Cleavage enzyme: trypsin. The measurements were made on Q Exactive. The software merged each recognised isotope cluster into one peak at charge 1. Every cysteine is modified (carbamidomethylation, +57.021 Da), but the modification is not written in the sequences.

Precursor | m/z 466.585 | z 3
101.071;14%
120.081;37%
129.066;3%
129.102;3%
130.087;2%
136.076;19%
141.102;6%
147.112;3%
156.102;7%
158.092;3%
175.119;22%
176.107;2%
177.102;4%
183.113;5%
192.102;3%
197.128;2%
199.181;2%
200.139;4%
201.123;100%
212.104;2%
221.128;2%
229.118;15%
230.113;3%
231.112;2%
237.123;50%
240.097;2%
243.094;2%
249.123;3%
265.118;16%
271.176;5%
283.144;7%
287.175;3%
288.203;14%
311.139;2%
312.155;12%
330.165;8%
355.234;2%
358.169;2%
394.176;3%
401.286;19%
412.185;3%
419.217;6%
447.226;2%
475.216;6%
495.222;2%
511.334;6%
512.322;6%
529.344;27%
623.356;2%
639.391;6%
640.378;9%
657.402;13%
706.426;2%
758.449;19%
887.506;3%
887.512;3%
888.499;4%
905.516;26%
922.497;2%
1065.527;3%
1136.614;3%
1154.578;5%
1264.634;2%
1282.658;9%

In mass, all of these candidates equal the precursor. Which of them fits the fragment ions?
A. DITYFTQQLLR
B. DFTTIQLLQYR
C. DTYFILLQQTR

Option A, DITYFTQQLLR. b and y ions matched: 9 for A, 1 for B and 2 for C.

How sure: 0.99
Fragment annotation: y(1) (175.119) | y(2) (288.203) | y(3) (401.286) | y(4) (529.344) | y(5) (657.402) | y(6) (758.449) | y(7) (905.516) | b(2) (229.118) | b(3) (330.165) | y(1)-NH3 (158.092) | y(2)-NH3 (271.176) | y(4)-H2O (511.334) | y(4)-NH3 (512.322) | y(5)-NH3 (640.378) | y(7)-H2O (887.512) | y(7)-NH3 (888.499) | b(3)-H2O (312.155) | b(4)-H2O (475.216) | a(2) (201.123) | int. TQ-H2O (212.104) | int. FT-CO (221.128) | int. TQ (230.113) | int. FT-H2O (231.112) | int. TY-CO (237.123) | int. FT (249.123) | int. TY (265.118) | int. YF-CO (283.144) | int. YF (311.139) | int. QLL (355.234) | int. TQQ (358.169) | int. TYF-H2O (394.176) | int. TYF (412.185) | immonium Q (101.071) | immonium F (120.081) | immonium Y (136.076)